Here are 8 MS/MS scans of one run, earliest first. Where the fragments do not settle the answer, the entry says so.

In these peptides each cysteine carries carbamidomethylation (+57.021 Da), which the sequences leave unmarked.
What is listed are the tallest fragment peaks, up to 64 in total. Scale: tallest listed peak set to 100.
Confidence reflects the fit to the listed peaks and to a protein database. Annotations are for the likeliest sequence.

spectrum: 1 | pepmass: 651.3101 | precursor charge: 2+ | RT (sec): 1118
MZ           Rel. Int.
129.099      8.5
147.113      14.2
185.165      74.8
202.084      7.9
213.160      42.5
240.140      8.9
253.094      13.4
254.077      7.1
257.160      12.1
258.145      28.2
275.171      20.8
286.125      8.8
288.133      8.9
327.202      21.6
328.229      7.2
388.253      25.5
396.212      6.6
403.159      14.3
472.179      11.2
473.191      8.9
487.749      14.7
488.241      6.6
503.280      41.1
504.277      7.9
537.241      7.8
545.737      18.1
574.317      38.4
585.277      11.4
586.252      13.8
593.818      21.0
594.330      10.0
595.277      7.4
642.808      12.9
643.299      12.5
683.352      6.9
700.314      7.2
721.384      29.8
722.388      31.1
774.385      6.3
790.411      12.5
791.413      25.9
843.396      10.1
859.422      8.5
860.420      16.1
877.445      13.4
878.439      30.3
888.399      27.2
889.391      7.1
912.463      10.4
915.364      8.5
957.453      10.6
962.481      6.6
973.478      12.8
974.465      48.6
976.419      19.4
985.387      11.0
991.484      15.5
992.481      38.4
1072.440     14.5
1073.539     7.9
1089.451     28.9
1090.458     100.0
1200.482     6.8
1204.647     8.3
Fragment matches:
147.113,y1 +K
275.171,y2 +Q
388.253,y3 +L
503.280,y4 +D
574.317,y5 +A
721.384,y6 +F
888.399,y7 +S[+79.9663]
1089.451,y9 +NS
213.160,b2 +LV
327.202,b3 +N
257.160,y2-H2O
258.145,y2-NH3
790.411,y7-H3PO4
877.445,y8-H3PO4
991.484,y9-H3PO4
1072.440,y9-NH3
586.252,y10-NH3^2+
185.165,a2
642.808,precursor-NH3^2+
202.084,int NS
Interpretation: LVNSS[+79.9663]FADLQK
Conf.: fairly confident, 90%
Molecular formula: C54H89N14O21P
Backbone bonds with an ion: 9 of 10
Measured neutral mass: 1300.606 Da

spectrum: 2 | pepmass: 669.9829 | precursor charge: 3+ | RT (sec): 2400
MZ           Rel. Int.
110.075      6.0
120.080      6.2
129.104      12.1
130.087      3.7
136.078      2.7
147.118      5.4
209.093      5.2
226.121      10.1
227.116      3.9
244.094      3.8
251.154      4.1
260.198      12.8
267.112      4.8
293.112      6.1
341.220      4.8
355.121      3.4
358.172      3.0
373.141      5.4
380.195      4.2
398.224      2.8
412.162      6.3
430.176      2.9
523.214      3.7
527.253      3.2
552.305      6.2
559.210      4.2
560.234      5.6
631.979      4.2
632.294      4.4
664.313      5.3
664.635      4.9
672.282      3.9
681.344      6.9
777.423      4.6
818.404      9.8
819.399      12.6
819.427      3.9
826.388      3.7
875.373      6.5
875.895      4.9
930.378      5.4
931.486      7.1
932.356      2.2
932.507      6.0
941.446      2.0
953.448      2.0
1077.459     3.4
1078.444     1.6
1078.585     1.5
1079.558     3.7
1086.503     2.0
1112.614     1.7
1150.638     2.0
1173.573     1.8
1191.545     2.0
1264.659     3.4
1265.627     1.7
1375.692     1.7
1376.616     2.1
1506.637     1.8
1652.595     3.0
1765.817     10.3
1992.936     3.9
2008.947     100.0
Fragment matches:
260.198,y2 +LK
552.305,y4 +YE
681.344,y5 +E
818.404,y6 +H
931.486,y7 +L
358.172,b3 +DKN
430.176,b7^2+
930.378,b8 +A
1077.459,b9 +F
129.104,y1-H2O
130.087,y1-NH3
226.121,b2-H2O
664.313,precursor-NH3^3+
380.195,int LHE
559.210,int HEYE
120.080,imm. F
136.078,imm. Y
Interpretation: DKNEEENAFLHEYELK
Conf.: confident, 99%
Molecular formula: C88H130N22O32
Backbone bonds with an ion: 8 of 15
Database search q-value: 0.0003
Measured neutral mass: 2006.927 Da

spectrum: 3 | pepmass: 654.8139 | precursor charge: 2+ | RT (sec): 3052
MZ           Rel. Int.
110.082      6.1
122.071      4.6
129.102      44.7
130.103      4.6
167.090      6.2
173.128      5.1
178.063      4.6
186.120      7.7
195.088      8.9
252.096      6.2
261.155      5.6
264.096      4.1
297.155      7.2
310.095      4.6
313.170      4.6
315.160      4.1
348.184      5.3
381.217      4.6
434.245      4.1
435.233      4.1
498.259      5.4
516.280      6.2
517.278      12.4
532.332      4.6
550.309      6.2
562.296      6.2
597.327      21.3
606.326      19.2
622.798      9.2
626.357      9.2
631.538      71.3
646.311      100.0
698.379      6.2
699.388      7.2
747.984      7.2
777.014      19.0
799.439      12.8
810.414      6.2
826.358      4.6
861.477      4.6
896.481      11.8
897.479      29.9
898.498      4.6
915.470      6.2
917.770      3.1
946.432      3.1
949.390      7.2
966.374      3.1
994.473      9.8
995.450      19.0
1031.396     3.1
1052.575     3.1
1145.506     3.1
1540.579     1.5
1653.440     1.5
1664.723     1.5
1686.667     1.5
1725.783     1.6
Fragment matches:
261.155,y2 +NK
348.184,y3 +S
516.280,y5 +PA
994.473,y9
315.160,b3 +EGK
626.357,b6 +PTI
129.102,y1-H2O
498.259,y5-H2O
698.379,y7-H3PO4
799.439,y8-H3PO4
896.481,y9-H3PO4
297.155,b3-H2O
1145.506,b11-NH3
646.311,precursor-NH3^2+
Interpretation: EGKPTIS[+79.9663]PASNK
Conf.: fairly confident, 95%
Molecular formula: C52H90N15O22P
Backbone bonds with an ion: 5 of 11
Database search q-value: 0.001
Measured neutral mass: 1307.613 Da

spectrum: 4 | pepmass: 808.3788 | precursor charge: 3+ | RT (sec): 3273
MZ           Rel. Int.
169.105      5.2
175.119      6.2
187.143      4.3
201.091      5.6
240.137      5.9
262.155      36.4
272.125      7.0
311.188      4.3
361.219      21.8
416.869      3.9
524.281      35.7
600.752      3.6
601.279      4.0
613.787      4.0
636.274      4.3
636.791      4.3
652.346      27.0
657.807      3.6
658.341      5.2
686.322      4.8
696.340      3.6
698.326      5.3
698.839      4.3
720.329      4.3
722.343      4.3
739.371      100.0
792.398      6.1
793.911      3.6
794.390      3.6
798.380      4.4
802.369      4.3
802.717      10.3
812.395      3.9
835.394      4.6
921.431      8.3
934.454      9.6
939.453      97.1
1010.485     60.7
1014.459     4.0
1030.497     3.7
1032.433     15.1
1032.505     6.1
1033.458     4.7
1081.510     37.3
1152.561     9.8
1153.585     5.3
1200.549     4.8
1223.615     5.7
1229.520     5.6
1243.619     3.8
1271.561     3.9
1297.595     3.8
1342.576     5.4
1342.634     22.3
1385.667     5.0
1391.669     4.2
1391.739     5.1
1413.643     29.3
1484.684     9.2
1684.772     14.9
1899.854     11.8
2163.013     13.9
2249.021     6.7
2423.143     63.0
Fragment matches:
175.119,y1 +R
262.155,y2 +S
361.219,y3 +V
524.281,y4 +Y
652.346,y5 +Q
739.371,y6 +S
939.453,y8 +EA
1010.485,y9 +A
1081.510,y10 +A
1152.561,y11 +A
1223.615,y12 +A
1391.669,y14 +PA
696.340,y14^2+
1032.433,b9
1200.549,b11 +PA
1271.561,b12 +A
1413.643,b14 +AA
1484.684,b15 +A
1684.772,b17 +EA
1899.854,b19 +SQ
2249.021,b22 +YVS
722.343,y6-NH3
792.398,y7-H2O
921.431,y8-H2O
698.326,b7-H3PO4
835.394,b8-H3PO4
934.454,b9-H3PO4
658.341,b14-H3PO4^2+
1032.505,b21-H3PO4^2+
187.143,a2
802.369,precursor-H2O^3+
802.717,precursor-NH3^3+
272.125,int AAE
Interpretation: LTSES[+79.9663]PTHVPAAAAAEASQYVSR
Conf.: leaning, 65%
Next best: LTS[+79.9663]ESPTHVPAAAAAEASQYVSR, doubtful, 20%; LT[+79.9663]SESPTHVPAAAAAEASQYVSR, doubtful, 10%
Measured neutral mass: 2422.115 Da

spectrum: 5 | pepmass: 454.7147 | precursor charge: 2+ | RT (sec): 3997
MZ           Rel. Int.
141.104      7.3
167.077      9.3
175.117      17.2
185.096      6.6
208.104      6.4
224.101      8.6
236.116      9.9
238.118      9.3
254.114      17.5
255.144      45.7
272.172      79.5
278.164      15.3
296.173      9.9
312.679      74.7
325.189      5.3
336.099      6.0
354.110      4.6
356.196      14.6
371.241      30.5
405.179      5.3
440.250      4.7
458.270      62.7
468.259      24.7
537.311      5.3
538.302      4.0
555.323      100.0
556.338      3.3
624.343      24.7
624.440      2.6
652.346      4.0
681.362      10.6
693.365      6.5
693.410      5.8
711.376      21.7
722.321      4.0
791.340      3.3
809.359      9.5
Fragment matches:
175.117,y1 +R
272.172,y2 +P
371.241,y3 +V
458.270,y4 +S
555.323,y5 +P
278.164,y5^2+
722.321,y6 +S[+79.9663]
809.359,y7 +S
405.179,y7^2+
354.110,b3 +VSS[+79.9663]
255.144,y2-NH3
537.311,y5-H2O
538.302,y5-NH3
624.343,y6-H3PO4
312.679,y6-H3PO4^2+
711.376,y7-H3PO4
791.340,y7-H2O
356.196,y7-H3PO4^2+
336.099,b3-H2O
Interpretation: VSS[+79.9663]PSVPR
Conf.: confident, 99%
Molecular formula: C35H62N11O15P
Backbone bonds with an ion: 7 of 7
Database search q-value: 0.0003
Measured neutral mass: 907.415 Da

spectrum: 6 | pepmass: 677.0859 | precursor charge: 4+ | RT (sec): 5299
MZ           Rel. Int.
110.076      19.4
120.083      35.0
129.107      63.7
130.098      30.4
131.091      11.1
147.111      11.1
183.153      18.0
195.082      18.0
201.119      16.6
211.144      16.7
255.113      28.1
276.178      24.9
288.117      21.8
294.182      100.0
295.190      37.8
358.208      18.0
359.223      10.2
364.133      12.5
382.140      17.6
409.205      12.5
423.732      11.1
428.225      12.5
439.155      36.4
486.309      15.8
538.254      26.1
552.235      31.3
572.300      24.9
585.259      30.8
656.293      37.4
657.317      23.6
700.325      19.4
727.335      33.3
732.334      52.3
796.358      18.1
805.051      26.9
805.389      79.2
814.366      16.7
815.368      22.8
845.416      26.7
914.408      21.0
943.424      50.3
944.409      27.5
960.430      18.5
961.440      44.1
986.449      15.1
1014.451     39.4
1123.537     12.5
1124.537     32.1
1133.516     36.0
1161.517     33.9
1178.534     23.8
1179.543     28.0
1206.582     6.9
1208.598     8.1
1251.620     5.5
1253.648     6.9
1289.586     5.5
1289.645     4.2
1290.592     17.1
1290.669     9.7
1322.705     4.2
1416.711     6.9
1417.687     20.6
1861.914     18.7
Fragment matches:
147.111,y1 +K
294.182,y2 +F
409.205,y3 +D
538.254,y4 +E
732.334,y6 +GH
845.416,y7 +I
960.430,y8 +D
1206.582,y10 +FV
1416.711,y12 +PL
585.259,b5
656.293,b6 +A
727.335,b7 +A
814.366,b8 +S
943.424,b9 +E
1014.451,b10 +A
1161.517,b11 +F
1208.598,y22-H2O^2+
255.113,b2-NH3
796.358,b8-H2O
986.449,a10
1133.516,a11
288.117,int SEA
439.155,int GHED
486.309,int FKPL
120.083,imm. F
Interpretation: DRPSEAASEAFKPLFVDIGHEDFK
Conf.: confident, 99%
Molecular formula: C122H181N31O39
Backbone bonds with an ion: 16 of 23
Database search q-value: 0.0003
Measured neutral mass: 2704.314 Da

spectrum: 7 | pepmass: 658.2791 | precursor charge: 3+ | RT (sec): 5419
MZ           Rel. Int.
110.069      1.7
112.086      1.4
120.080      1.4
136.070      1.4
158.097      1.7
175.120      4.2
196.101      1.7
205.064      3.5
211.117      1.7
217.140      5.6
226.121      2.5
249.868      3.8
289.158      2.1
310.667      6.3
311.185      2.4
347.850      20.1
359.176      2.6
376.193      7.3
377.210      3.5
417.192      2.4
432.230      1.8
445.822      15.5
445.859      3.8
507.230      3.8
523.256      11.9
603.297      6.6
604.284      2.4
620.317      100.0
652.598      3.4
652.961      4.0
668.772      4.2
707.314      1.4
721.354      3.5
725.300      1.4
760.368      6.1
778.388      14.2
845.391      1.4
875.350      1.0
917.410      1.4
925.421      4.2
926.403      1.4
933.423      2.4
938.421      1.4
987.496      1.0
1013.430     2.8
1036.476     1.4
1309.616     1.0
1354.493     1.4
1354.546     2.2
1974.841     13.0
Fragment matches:
175.120,y1 +R
289.158,y2 +N
376.193,y3 +S
523.256,y4 +F
620.317,y5 +P
310.667,y5^2+
721.354,y6 +T
778.388,y7 +G
925.421,y8 +M[+15.9949]
603.297,y5-NH3
760.368,y7-H2O
226.121,b3-H3PO4
652.598,precursor-NH3^3+
205.064,int M[+15.9949]G
110.069,imm. H
112.086,imm. R-NH3
120.080,imm. F
Interpretation: VGS[+79.9663]PTHTNSSM[+15.9949]GTPFSNR
Conf.: leaning, 70%
Next best: VGSPTHTNS[+79.9663]SM[+15.9949]GTPFSNR, doubtful, 10%; VGSPTHTNSS[+79.9663]M[+15.9949]GTPFSNR, doubtful, 5%; VGSPTHT[+79.9663]NSSM[+15.9949]GTPFSNR, doubtful, 5%
Measured neutral mass: 1971.815 Da

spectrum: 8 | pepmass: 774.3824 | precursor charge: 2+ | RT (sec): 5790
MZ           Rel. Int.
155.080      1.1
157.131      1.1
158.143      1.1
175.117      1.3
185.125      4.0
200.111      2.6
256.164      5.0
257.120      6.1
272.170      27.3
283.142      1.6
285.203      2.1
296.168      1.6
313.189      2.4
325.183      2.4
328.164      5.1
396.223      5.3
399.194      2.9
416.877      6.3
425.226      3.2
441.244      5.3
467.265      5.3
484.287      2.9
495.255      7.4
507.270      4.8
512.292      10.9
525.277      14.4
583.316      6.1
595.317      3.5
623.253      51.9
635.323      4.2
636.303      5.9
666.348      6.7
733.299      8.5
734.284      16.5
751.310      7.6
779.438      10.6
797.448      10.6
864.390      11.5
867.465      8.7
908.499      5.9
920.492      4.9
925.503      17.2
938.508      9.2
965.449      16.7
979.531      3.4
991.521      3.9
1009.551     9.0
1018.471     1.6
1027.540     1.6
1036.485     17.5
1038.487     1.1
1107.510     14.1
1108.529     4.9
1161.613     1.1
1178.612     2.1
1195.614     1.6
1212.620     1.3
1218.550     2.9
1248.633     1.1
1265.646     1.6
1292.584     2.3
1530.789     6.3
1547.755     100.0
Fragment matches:
175.117,y1 +R
272.170,y2 +P
623.253,y5 +PSS[+79.9663]
751.310,y6 +Q
864.390,y7 +I
965.449,y8 +T
1036.485,y9 +A
1107.510,y10 +A
1292.584,y12 +GQ
185.125,b2 +LA
256.164,b3 +A
313.189,b4 +G
441.244,b5 +Q
583.316,b7 +AA
797.448,b9 +TI
925.503,b10 +Q
525.277,y5-H3PO4
733.299,y6-H2O
734.284,y6-NH3
867.465,y8-H3PO4
938.508,y9-H3PO4
1018.471,y9-H2O
1009.551,y10-H3PO4
1218.550,y11-NH3
1265.646,y13-H3PO4
495.255,b6-NH3
666.348,b8-H2O
779.438,b9-H2O
1178.612,b13-H3PO4
157.131,a2
1547.755,precursor
Interpretation: LAAGQAATIQPSS[+79.9663]PR
Conf.: fairly confident, 90%
Next best: LAAGQAATIQPS[+79.9663]SPR, doubtful, 10%
Molecular formula: C62H107N20O24P
Backbone bonds with an ion: 11 of 14
Measured neutral mass: 1546.750 Da

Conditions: Sample conditions: organism: Hordeum vulgare; material: seed embryo; extract: phosphopeptide enrichment (HAMMOC). Proteolysis was carried out with trypsin. Note that the instrument was TripleTOF 5600.